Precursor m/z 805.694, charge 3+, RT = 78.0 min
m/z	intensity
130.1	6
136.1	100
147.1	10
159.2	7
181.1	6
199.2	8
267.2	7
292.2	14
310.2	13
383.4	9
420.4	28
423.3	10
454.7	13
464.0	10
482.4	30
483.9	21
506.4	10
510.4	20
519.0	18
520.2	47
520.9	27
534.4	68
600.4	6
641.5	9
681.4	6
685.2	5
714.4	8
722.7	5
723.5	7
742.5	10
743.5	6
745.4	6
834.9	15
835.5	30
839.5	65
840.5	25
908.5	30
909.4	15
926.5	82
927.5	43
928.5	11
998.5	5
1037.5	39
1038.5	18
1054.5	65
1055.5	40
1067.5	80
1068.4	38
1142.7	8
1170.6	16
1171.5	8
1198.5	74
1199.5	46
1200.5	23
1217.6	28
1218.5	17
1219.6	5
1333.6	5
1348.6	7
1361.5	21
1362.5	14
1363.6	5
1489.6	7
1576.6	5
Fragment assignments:
| m/z | ion |
|---|---|
| 147.1 | y1 +K |
| 310.2 | y2 +Y |
| 423.3 | y3 +L |
| 510.4 | y4 +S |
| 641.5 | y5 +M |
| 742.5 | y6 +T |
| 839.5 | y7 +P |
| 420.4 | y7²⁺ |
| 926.5 | y8 +S |
| 464.0 | y8²⁺ |
| 1054.5 | y9 +Q |
| 1217.6 | y10 +Y |
| 1348.6 | y11 +M |
| 383.4 | b3 +RLL |
| 1067.5 | b9 |
| 534.4 | b9²⁺ |
| 1198.5 | b10 +M |
| 1361.5 | b11 +Y |
| 681.4 | b11²⁺ |
| 1489.6 | b12 +Q |
| 745.4 | b12²⁺ |
| 1576.6 | b13 +S |
| 130.1 | y1-NH3 |
| 1037.5 | y9-NH3 |
| 1333.6 | a11 |
| 292.2 | y2-H2O or b5²⁺ |
| 136.1 | imm. Y |
| 743.5 | y6 13C |
| 840.5 | y7 13C |
| 927.5 | y8 13C |
| 1038.5 | y9-NH3 13C |
| 1055.5 | y9 13C |
| 1068.4 | b9 13C |
| 1199.5 | b10 13C |
| 1218.5 | y10 13C |
| 1362.5 | b11 13C |
Proposed sequence: RLLCD[Dehydrated]AYM[Oxidation]CMYQSPTMSLYK
Match confidence: 0.70
Measured neutral mass: 2414.060 Da

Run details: Organism of origin: Mus musculus. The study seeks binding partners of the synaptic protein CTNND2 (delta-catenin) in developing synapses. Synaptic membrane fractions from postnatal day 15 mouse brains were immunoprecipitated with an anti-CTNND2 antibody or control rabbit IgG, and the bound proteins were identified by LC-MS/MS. Experimental condition: strain: Swiss; material: brain synaptic membrane fraction; time: postnatal day 15. Enzyme: trypsin. Instrument used: Orbitrap Fusion. Fragmentation used: HCD. Fragment tolerance: 0.5 m/z.